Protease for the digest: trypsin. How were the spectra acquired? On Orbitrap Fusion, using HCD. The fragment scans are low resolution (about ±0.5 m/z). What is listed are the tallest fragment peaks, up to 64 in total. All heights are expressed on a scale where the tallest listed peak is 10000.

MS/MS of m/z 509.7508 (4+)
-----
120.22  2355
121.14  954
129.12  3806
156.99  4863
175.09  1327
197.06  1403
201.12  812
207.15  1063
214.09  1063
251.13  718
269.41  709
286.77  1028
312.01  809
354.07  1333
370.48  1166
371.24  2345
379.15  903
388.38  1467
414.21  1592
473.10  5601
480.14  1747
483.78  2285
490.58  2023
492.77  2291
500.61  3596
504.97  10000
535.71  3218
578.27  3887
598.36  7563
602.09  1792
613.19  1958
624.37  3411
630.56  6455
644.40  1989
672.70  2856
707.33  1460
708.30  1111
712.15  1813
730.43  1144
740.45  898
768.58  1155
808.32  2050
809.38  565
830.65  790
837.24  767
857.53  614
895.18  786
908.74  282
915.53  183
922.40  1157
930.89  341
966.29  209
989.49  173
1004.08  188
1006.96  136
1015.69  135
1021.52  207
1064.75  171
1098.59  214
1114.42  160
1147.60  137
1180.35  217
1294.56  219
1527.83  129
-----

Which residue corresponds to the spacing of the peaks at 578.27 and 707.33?
The spacing of 129.06 matches glutamate (E), whose residue mass is 129.04.

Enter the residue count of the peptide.
The peptide is 16 residues long.

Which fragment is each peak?
156.99 (y1-H2O); 175.09 (y1); 207.15 (a2); 251.13 (b4++); 354.07 (y5++); 414.21 (y3-NH3); 473.10 (a4); 578.27 (y4); 630.56 (y15+++); 707.33 (y5); 712.15 (y11++); 768.58 (y12++); 808.32 (y6); 809.38 (y6 iso1); 837.24 (y13++); 857.53 (b7); 922.40 (y7); 1114.42 (b9); 1294.56 (y10)

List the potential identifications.
FSEHIKDEKNTEFQQR (99%)

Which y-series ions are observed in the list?
y1, y4, y5, y6, y7, y10, y11, y12, y13 and y15.

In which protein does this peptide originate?
R3H domain-containing protein 2 (R3hdm2, Q80TM6), residues 239 to 254.

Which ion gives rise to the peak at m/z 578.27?
The annotation at m/z 578.27 is y4, which stands for the last 4 residues (FQQR), charge 1+.

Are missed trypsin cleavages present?
Missed sites: 2, after K6 and K9.